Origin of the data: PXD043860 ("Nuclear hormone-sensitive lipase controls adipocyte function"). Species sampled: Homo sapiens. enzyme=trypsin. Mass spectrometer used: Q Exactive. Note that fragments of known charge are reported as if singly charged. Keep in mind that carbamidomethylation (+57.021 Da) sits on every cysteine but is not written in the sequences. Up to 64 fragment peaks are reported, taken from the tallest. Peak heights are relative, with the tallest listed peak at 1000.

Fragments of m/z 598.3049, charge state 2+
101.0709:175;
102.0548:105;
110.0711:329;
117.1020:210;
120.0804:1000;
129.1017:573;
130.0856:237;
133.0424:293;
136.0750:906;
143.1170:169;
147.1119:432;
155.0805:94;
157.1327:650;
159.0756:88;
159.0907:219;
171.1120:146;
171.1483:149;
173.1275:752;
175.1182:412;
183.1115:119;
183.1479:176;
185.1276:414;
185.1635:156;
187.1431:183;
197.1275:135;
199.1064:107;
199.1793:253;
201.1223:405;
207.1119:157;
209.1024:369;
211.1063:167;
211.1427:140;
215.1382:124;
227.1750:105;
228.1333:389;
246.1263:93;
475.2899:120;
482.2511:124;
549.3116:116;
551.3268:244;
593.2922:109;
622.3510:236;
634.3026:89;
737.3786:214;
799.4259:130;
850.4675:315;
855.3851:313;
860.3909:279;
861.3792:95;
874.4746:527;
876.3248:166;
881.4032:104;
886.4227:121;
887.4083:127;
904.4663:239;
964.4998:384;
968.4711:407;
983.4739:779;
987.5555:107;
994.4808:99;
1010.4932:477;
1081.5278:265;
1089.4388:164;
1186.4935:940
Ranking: {"VQIFDLM[Oxidation]DAK": 0.90}
Chemical formula: C53H86N12O17S
Calculated monoisotopic mass: 1194.5955 Da
Precursor mass error: -0.2 ppm
Explained intensity: 26%
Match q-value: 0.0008
Observed mass: 1194.595 Da
Residues whose order the peaks leave open: V1-Q2, F4-D5, L6-A9
Assigned peaks:
120.0804,imm(F)
129.1017,y1-H2O
147.1119,y1
968.4711,y8
201.1223,y2-NH3
228.1333,b2
855.3851,y7
904.4663,y8-CH4SO
130.0856,y1-NH3
101.0709,imm(Q)
211.1063,b2-NH3
799.4259,b7-CH4SO
593.2922,y5